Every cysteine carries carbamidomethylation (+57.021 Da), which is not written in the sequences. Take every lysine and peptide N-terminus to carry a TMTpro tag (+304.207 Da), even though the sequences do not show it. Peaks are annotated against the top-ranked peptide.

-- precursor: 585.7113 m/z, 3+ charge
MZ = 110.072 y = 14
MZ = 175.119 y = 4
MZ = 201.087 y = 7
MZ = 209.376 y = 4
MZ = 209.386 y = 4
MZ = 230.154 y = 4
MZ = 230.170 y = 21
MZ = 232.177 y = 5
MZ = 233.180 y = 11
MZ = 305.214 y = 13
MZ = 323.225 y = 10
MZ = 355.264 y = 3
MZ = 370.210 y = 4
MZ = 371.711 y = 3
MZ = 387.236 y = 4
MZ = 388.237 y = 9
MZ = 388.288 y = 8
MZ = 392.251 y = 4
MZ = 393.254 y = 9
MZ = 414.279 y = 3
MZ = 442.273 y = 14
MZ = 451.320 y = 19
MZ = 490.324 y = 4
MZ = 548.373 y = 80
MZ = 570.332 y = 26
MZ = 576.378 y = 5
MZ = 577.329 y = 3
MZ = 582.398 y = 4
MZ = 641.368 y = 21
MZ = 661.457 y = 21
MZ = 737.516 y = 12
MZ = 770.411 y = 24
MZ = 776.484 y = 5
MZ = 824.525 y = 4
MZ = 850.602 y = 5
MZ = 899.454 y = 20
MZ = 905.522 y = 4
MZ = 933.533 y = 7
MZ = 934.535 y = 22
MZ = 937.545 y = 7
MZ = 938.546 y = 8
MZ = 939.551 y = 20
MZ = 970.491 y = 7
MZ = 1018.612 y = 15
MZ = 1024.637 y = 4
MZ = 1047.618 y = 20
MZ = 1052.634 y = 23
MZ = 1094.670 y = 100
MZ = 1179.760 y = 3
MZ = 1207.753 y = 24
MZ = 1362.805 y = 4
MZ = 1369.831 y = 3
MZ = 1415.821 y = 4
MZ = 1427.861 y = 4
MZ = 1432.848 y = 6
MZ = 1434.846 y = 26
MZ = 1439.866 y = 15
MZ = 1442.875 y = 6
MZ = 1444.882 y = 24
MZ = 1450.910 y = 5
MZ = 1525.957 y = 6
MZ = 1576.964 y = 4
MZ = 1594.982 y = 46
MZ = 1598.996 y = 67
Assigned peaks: 451.320 [y(1)] | 548.373 [y(2)] | 661.457 [y(3)] | 776.484 [y(4)] | 905.522 [y(5)] | 1018.612 [y(6)] | 737.516 [b(1)] | 850.602 [b(2)] | 490.324 [b(3)++] | 1094.670 [b(4)] | 1207.753 [b(5)] | 1179.760 [a(5)] | 305.214 [cleaved tag]
Potential peptides:
* KLEDIPK [90%]
* KLEDLPK [10%]
Mass alone cannot separate the I and L versions.
Molecular formula: C62[13C]21H142N12[15N]6O21
Monoisotopic mass: 1754.1124 Da
Share of listed intensity explained: 34%
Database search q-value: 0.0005
Neutral mass: 1754.112 Da
Order taken from the database: none

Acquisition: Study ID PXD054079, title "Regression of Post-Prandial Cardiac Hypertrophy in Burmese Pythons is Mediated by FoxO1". Sample source (organism): Python bivittatus. Conditions of this sample: material: heart ventricle tissue; mixed: pooled feeding timepoints (TMT multiplex). Proteins were subjected to digestion with trypsin. Source instrument: Q Exactive HF-X. The software merged each recognised isotope cluster into one peak at charge 1.